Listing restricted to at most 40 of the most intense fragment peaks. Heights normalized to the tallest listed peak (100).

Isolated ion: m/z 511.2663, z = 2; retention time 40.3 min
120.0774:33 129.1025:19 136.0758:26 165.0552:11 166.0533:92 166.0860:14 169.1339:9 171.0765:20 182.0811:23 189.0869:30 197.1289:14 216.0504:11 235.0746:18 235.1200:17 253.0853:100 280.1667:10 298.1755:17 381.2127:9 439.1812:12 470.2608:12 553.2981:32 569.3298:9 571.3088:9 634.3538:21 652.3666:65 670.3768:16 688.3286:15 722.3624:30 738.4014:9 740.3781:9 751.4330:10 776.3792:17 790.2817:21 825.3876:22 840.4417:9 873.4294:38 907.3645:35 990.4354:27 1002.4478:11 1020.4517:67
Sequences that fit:
1. VPLSTATVSM[Oxidation]: secure
Mods: oxidation on M10
Cleavages seen: 5 of 9
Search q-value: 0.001
Protein: RNA polymerase II subunit A C-terminal domain phosphatase (CTDP1, Q9Y5B0)
Species: Homo sapiens
Labelled peaks:
* 166.05 = y1+
* 169.13 = a2+
* 189.09 = y2-CH4SO+
* 197.13 = b2+
* 235.07 = y2-H2O+
* 253.09 = y2+
* 280.17 = internal PLS-H2O
* 298.18 = internal PLS
* 470.26 = internal PLSTA
* 569.33 = b6+
* 571.31 = internal PLSTAT
* 652.37 = b7-H2O+
* 670.38 = b7+
* 751.43 = b8-H2O+

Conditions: Sample organism: Homo sapiens. Sample details: strain: C1R.B*35:01; material: B-lymphoblastoid cells; genotype: transfected with HLA-B*35:01; treatment: uninfected; extract: HLA class I peptides immunopurified with W6/32 antibody; fraction: pool 6. Protease digestion: not performed. Data acquired on Q Exactive.